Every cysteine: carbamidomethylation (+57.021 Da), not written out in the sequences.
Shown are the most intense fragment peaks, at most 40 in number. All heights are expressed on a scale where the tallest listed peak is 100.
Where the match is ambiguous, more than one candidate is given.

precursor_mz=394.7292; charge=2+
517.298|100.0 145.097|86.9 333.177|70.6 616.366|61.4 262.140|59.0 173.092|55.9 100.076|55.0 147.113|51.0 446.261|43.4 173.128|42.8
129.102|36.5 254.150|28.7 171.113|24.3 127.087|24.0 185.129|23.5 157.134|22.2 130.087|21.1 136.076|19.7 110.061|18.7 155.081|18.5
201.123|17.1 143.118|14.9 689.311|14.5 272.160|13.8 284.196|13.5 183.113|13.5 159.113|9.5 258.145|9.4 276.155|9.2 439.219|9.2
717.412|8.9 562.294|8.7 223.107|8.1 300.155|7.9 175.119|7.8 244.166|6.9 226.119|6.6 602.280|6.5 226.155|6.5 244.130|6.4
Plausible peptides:
  ATVAIADK (confidence 99%)
Molecular formula: C34H61N9O12
Monoisotopic mass: 787.4440 Da
Precursor mass error: -0.2 ppm
Neutral mass: 787.444 Da
Termini: one end was not made by the enzyme
Fragment annotation: 129.102 y1-H2O | 130.087 y1-NH3 | 143.118 internal VA-CO | 145.097 a2 | 147.113 y1 | 155.081 b2-H2O | 157.134 internal AI-CO | 171.113 internal VA | 173.092 b2 | 173.128 internal TV-CO | 183.113 internal TV-H2O | 185.129 internal AI | 201.123 internal TV | 244.130 y2-H2O | 244.166 a3 | 254.150 b3-H2O | 262.140 y2 | 272.160 b3 | 284.196 internal VAI | 300.155 internal IAD | 333.177 y3 | 446.261 y4 | 517.298 y5 | 616.366 y6 | 717.412 y7

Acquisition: The digest was prepared with trypsin. Fragmentation was carried out by HCD, with Q Exactive HF as the instrument.